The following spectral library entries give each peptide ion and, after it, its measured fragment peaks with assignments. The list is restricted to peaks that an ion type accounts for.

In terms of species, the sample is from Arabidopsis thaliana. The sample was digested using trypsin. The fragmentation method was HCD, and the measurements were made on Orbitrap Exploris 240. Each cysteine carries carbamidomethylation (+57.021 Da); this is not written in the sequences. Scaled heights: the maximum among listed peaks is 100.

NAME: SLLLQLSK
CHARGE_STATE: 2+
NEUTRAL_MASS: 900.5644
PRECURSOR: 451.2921
173.129 [100] a2
701.459 [37] y6
201.124 [26] b2
588.374 [21] y5
355.236 [10] internal-LLQ
347.231 [9] y3
242.151 [8] internal-LQ
475.289 [8] y4
199.181 [7] internal-LL-CO
234.146 [7] y2
129.103 [6] y1-H2O
458.264 [5] y4-NH3
147.114 [5] y1
227.176 [4] internal-LL
314.209 [4] b3
457.278 [3] y4-H2O
130.087 [2] y1-NH3
468.320 [2] internal-LLLQ
216.136 [2] y2-H2O
214.156 [1] internal-LQ-CO
Confidence: 99%

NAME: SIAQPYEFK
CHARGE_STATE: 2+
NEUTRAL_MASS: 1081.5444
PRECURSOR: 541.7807
173.129 [100] a2
683.342 [35] y5
201.124 [28] b2
882.440 [19] y7
120.081 [17] imm(F)
136.076 [16] imm(Y)
129.103 [11] y1-H2O
390.167 [11] internal-PYE
200.103 [9] internal-AQ
294.182 [8] y2
147.114 [7] y1
794.378 [6] y6-NH3
261.124 [4] internal-PY
272.162 [4] b3
130.087 [3] y1-NH3
233.129 [3] internal-PY-CO
423.226 [3] y3
405.215 [3] y3-H2O
793.390 [3] y6-H2O
342.176 [2] y5^2+
Confidence: 99%

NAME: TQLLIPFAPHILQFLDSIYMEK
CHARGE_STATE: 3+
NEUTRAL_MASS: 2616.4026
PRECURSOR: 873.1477
230.114 [100] b2
343.199 [67] b3
1025.035 [51] y17^2+
120.081 [45] imm(F)
456.281 [32] b4
867.960 [27] y14^2+ M+1
867.455 [23] y14^2+
136.076 [21] imm(Y)
227.177 [17] internal-LL
1386.686 [16] y11
316.168 [15] internal-PFA
245.130 [14] internal-PF
235.120 [14] internal-PH
129.103 [14] y1-H2O
770.380 [13] y6
570.263 [13] y4
217.134 [12] internal-PF-CO
407.195 [12] y3
663.361 [11] internal-PFAPHI
110.072 [11] imm(H)
199.181 [11] internal-LL-CO
1081.582 [11] y18^2+
1733.926 [10] y14
325.188 [10] b3-H2O
147.113 [9] y1
1145.572 [9] y9
903.475 [9] y15^2+ M+1
428.286 [8] a4
1273.615 [8] y10
438.273 [7] b4-H2O
212.103 [7] b2-H2O
550.277 [7] internal-PFAPH
1499.765 [7] y12
902.973 [6] y15^2+
201.125 [6] internal-SI
202.121 [6] a2
348.205 [5] internal-PHI
998.485 [5] y8
Confidence: 99%

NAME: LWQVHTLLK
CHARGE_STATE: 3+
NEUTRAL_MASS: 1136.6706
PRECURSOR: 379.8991
159.092 [100] imm(W)
129.103 [94] y1-H2O
147.113 [58] y1
130.087 [53] y1-NH3
272.174 [35] a2
411.251 [24] y7-NH3^2+
110.072 [23] imm(H)
710.459 [23] y6
260.199 [18] y2
611.392 [17] y5
474.330 [12] y4
187.144 [11] y3^2+
838.530 [11] y7
410.751 [7] y7-H2O^2+
Confidence: 98%